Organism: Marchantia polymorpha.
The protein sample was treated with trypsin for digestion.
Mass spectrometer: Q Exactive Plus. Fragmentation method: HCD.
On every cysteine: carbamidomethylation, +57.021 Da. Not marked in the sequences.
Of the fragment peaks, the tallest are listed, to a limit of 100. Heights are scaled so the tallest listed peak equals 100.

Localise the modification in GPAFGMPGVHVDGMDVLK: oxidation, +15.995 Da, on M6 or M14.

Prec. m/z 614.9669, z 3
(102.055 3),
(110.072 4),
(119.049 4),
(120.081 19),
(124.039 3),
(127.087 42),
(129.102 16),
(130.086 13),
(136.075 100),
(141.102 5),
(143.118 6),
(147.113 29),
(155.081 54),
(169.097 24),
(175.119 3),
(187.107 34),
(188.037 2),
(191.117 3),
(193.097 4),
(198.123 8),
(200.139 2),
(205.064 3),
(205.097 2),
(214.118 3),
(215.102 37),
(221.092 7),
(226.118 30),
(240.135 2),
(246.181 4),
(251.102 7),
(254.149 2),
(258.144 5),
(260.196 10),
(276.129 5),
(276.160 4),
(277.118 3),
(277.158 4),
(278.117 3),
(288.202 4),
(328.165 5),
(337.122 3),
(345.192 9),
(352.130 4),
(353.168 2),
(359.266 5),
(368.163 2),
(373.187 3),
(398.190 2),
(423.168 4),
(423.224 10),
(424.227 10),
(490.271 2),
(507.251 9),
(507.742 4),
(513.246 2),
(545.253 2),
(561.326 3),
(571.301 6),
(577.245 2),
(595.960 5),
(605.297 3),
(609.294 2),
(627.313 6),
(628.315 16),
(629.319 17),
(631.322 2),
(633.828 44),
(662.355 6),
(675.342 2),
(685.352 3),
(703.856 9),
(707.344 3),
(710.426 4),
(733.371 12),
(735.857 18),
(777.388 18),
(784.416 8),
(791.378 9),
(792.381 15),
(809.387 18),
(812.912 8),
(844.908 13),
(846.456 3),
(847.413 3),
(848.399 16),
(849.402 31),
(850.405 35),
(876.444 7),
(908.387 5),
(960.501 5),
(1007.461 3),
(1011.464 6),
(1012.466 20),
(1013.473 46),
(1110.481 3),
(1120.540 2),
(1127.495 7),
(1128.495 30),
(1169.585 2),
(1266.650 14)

Answer: M6 (GPAFGM(ox)PGVHVDGMDVLK). On the basis of y(12)(2+) at 633.828, y(7) at 777.388 and y(12) at 1266.650, the site that fits is M6, not M14.

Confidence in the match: near certain, 99%
Identified fragments: 147.113 y(1), 260.196 y(2), 359.266 y(3), 662.355 y(6), 777.388 y(7), 876.444 y(8), 507.251 y(9)(2+), 1169.585 y(11), 1266.650 y(12), 633.828 y(12)(2+), 707.344 y(13)(2+), 735.857 y(14)(2+), 809.387 y(15)(2+), 844.908 y(16)(2+), 595.960 y(17)(3+), 155.081 b(2), 226.118 b(3), 373.187 b(4), 577.245 b(6), 129.102 y(1)-H2O, 130.086 y(1)-NH3, 675.342 y(13)-CH4SO(2+), 703.856 y(14)-CH4SO(2+), 812.912 y(16)-CH4SO(2+), 513.246 b(6)-CH4SO, 127.087 a(2), 198.123 a(3), 345.192 a(4), 609.294 p-NH3(3+), 254.149 internal PGV, 352.130 internal FGM(ox), 423.168 internal AFGM(ox), 110.072 immonium H, 120.081 immonium F
Probable co-eluting peptide: VNKVEDVVNLGDSLDVK (3+, m/z 615.00): 214.118 b(2), 246.181 y(2), 561.326 y(5), 685.352 b(6), 733.371 y(7), 784.416 b(7), 846.456 y(8), 960.501 y(9)